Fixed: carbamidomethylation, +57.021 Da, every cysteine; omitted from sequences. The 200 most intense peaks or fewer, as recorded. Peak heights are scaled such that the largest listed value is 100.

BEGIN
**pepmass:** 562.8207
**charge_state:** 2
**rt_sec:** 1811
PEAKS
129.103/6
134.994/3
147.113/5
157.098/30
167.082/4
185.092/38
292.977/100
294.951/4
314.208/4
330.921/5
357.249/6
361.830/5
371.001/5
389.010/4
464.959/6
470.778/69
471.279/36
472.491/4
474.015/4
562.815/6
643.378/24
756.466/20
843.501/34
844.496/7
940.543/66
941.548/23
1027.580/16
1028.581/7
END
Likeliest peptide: PSPSLAQSPLK (secure)
Calculated monoisotopic mass: 1123.6237 Da; Backbone bonds with an ion: 7 of 10; Source protein: Nuclear receptor subfamily 4immunitygroup A member 1 (NR4A1, P22736); Position in protein: 198-208; Order not fixed by the main ion series: A6-S8, P9-L10
Peak annotations: 147.113 (y1), 357.249 (y3), 643.378 (y6), 756.466 (y7), 843.501 (y8), 940.543 (y9), 470.778 (y9^2), 1027.580 (y10), 185.092 (b2), 129.103 (y1-18), 167.082 (b2-18), 157.098 (a2), 471.279 (y9^2 13C), 941.548 (y9 13C), 1028.581 (y10 13C)

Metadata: Source organism: Homo sapiens. Peptides were fragmented with HCD.